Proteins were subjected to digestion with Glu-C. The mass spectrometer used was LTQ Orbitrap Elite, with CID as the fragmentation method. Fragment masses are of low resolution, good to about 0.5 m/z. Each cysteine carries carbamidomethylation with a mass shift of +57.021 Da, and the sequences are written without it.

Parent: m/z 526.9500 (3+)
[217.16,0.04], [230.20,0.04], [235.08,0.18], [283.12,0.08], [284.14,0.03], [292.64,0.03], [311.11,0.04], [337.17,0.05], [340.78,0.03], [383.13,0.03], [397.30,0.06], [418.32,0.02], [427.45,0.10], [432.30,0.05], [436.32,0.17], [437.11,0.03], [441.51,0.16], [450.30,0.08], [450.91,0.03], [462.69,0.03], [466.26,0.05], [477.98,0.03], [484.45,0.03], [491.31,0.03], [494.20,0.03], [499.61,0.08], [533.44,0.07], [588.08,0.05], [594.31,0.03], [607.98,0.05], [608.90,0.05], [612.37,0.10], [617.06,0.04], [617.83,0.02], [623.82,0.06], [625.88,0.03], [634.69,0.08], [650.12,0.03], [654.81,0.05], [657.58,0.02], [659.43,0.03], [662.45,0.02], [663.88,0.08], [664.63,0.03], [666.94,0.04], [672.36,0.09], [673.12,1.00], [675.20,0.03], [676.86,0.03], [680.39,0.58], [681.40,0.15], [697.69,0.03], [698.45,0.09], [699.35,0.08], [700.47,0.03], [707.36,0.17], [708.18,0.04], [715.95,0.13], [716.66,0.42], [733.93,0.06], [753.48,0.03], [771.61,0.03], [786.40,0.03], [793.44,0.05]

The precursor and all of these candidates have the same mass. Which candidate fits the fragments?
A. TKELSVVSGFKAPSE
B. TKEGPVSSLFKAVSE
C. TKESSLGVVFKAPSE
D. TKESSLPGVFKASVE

B

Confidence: almost certain, 99%
Fragment assignments: 673.12: b13²⁺, 680.39: y6, 716.66: b14²⁺, 235.08: y2, 707.36: b14-H2O²⁺, 612.37: b6, 450.30: b9²⁺, 397.30: y7²⁺, 793.44: y7, 230.20: b2, 786.40: b8, 594.31: b6-H2O